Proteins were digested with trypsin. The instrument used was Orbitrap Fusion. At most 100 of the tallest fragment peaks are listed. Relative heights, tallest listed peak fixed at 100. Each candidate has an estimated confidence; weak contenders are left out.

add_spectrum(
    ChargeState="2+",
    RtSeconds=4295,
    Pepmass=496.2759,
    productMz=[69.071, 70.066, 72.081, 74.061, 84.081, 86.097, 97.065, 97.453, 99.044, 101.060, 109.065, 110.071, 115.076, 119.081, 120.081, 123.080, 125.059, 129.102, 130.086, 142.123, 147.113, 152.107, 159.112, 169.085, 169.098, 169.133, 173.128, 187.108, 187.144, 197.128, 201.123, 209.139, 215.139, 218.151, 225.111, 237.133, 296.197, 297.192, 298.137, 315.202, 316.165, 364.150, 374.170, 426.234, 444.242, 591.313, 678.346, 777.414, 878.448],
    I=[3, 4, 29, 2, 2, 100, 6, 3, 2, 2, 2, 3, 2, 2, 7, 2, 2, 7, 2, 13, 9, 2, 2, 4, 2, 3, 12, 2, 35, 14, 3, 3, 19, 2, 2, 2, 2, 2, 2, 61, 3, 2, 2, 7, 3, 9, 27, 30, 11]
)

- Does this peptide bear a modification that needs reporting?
  Modifications to report: none.

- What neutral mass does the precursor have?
  990.537 Da, i.e. (m/z − 1.00728) × 2.

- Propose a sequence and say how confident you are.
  {"ITVSFEPAK": "99%"}

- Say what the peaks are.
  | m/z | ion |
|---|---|
| 70.066 | Imm-P |
| 72.081 | Imm-V |
| 74.061 | Imm-T |
| 84.081 | Imm-K-NH3 |
| 86.097 | Imm-L/I |
| 120.081 | Imm-F |
| 129.102 | y1-H2O+ |
| 130.086 | y1-NH3+ |
| 147.113 | y1+ |
| 159.112 | int VS-CO |
| 169.098 | int PA |
| 187.108 | int VS |
| 187.144 | a2+ |
| 197.128 | b2-H2O+ |
| 201.123 | y2-NH3+ |
| 215.139 | b2+ |
| 218.151 | y2+ |
| 296.197 | b3-H2O+ |
| 297.192 | y3-H2O+ |
| 298.137 | int EPA |
| 315.202 | y3+ |
| 364.150 | int SFE |
| 374.170 | int FEP |
| 426.234 | y4-H2O+ |
| 444.242 | y4+ |
| 591.313 | y5+ |
| 678.346 | y6+ |
| 777.414 | y7+ |

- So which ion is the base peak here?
  Peak at m/z 86.097, assigned Imm-L/I: the immonium ion of leucine or isoleucine.

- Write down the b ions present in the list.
  b2.

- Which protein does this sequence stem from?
  Plastid lipid-associated protein/fibrillin conserved domain-containing protein (CHLRE_06g288850v5, A0A2K3DQ63), residues 254 to 262.